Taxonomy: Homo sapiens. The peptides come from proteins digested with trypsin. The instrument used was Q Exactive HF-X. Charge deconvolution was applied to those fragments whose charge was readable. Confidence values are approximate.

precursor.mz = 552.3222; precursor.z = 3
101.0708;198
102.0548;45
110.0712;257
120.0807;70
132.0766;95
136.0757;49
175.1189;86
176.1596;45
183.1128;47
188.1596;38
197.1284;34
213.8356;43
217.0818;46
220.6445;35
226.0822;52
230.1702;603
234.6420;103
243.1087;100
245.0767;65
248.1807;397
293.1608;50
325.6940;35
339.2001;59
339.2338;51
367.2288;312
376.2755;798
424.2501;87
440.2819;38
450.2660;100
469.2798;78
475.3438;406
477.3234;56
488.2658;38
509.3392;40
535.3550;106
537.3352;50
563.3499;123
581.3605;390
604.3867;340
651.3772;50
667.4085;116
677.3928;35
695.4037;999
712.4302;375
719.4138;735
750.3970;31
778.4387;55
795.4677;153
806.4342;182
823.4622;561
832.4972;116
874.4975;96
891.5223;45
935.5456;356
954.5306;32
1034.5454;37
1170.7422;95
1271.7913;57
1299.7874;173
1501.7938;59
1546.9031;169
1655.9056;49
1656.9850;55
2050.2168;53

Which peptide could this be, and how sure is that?
[TMT6plex]-HTLNQIDEVK[TMT6plex], probability 0.99

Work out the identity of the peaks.
376.2755: y1, 475.3438: y2, 604.3867: y3, 719.4138: y4, 832.4972: y5, 367.2288: b1, 234.6420: b2 2+, 581.3605: b3, 695.4037: b4, 823.4622: b5, 450.2660: b2-H2O, 563.3499: b3-H2O, 677.3928: b4-H2O, 339.2001: b4-H2O 2+, 806.4342: b5-NH3, 1034.5454: b7-NH3, 339.2338: a1, 440.2819: a2, 667.4085: a4, 795.4677: a5, 217.0818: int DE-CO, 243.1087: int NQ, 245.0767: int DE, 469.2798: int LNQI, 101.0708: imm(Q), 102.0548: imm(E), 110.0712: imm(H), 230.1702: tag ion

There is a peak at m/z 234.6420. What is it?
Peak at m/z 234.6420, assigned b2 2+: the first 2 residues (HT), charge 2+.

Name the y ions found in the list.
y1, y2, y3, y4 and y5.

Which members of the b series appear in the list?
b1, b2, b3, b4 and b5.